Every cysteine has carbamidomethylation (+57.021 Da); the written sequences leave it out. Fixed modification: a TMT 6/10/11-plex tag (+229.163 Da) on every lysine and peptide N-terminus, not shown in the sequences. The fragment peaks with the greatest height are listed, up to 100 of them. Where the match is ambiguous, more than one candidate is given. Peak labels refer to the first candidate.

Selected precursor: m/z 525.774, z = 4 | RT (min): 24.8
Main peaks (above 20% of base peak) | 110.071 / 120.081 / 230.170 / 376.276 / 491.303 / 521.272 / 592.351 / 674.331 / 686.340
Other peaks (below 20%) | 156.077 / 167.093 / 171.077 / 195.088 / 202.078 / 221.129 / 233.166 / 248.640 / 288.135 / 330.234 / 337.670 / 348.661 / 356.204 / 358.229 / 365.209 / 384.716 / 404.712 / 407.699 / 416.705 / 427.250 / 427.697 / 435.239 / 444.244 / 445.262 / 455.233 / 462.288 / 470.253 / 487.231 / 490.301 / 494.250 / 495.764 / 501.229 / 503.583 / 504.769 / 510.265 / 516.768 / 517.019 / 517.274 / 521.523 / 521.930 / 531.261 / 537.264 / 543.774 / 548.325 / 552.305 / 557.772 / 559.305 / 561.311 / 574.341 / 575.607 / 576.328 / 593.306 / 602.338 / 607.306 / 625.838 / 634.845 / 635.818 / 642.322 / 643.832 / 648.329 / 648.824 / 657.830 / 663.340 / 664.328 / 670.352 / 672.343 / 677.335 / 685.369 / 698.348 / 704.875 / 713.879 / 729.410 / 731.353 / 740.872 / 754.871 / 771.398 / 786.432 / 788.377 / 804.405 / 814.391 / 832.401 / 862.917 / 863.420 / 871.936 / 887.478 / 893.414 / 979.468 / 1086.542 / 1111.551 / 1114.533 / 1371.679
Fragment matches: nothing assigned
Candidate sequences: unknown

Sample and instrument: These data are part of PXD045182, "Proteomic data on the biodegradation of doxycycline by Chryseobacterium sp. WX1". The analysed material came from Chryseobacterium sp. P567. Sample conditions: strain: WX1; material: cells; time: 24 h; medium: doxycycline degradation medium. Proteins were digested with trypsin. Recorded with HCD fragmentation (instrument: Orbitrap Exploris 480).